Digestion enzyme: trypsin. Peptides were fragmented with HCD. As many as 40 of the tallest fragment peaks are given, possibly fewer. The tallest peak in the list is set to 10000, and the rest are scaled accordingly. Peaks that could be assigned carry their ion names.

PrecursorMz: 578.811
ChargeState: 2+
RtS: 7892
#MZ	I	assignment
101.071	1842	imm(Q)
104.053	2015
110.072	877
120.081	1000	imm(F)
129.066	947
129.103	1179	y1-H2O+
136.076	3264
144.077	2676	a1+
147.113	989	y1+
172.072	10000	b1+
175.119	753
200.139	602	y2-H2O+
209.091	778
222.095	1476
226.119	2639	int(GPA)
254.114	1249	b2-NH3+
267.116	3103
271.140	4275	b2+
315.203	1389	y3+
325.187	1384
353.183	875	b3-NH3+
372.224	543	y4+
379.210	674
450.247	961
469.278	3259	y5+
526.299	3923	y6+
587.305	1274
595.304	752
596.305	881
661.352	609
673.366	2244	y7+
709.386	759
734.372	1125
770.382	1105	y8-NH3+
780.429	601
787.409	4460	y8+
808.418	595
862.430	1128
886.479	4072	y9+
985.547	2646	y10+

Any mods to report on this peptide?
Yes, report carbamylation on the N-terminus.

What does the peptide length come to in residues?
11 residues.

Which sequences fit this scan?
[Carbamyl]-QVVNFGPGPAK
Confidence in the match: 0.99

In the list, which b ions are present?
b1 and b2.

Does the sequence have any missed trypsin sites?
The peptide contains none.

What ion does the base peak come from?
m/z 172.072 = b1+; the first residue (Q), charge 1+.